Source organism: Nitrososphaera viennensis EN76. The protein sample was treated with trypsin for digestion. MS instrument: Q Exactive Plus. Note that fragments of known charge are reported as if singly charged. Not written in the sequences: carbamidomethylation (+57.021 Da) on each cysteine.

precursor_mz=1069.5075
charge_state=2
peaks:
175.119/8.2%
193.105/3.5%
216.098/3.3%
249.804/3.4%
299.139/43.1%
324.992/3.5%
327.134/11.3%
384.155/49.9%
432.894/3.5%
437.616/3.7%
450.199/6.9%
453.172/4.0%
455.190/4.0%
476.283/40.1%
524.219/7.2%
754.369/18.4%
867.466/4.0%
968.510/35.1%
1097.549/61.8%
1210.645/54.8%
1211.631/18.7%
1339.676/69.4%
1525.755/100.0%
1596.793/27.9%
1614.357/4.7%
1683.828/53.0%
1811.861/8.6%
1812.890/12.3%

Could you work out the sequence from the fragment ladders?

Precursor m/z = 1069.5075, charge = 2+, neutral mass = 2137.000 Da.

Take water plus a proton (19.018) as the start and read the y series from the C-terminus:
y1 175.119: +156.101 = R
y? 476.283: +301.164 = an unresolved gap
y? 754.369: +278.086 = a gap that could be D + Y, or M + M(+15.99)
y? 867.466: +113.097 = L/I
y? 968.510: +101.044 = T
y? 1097.549: +129.039 = E
y? 1210.645: +113.096 = L/I
y? 1339.676: +129.031 = E
y? 1525.755: +186.079 = W
y? 1596.793: +71.038 = A
y? 1683.828: +87.035 = S
From: last y ion; to: whole peptide (MH+); difference: 454.18 = an unresolved gap

b series, N-terminal end first, starting from the mass of a proton (1.007):
b2 327.134: +326.127 = a gap consistent with Y + Y
b3 384.155: +57.021 = G
b4 455.190: +71.035 = A

Result: <gap 326.127>GASAWELETL<gap 278.086><gap 301.164>R, incomplete where a mass is shown. L = Leu or Ile.

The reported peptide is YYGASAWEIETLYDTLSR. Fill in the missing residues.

326.127: YY, 326.127 by calculation
278.086: YD, 278.090 by calculation
301.164: TLS, 301.164 by calculation
The whole peptide comes to 2137.000 Da, against 2137.000 measured.

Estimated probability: 99%
Labelled peaks:
1525.755  y12
1339.676  y11
1097.549  y9
1210.645  y10
1683.828  y14
384.155  b3
299.139  a2
476.283  y4
968.510  y8
1596.793  y13
754.369  y6
327.134  b2
175.119  y1
524.219  b5-H2O
455.190  b4
867.466  y7
216.098  int. GAS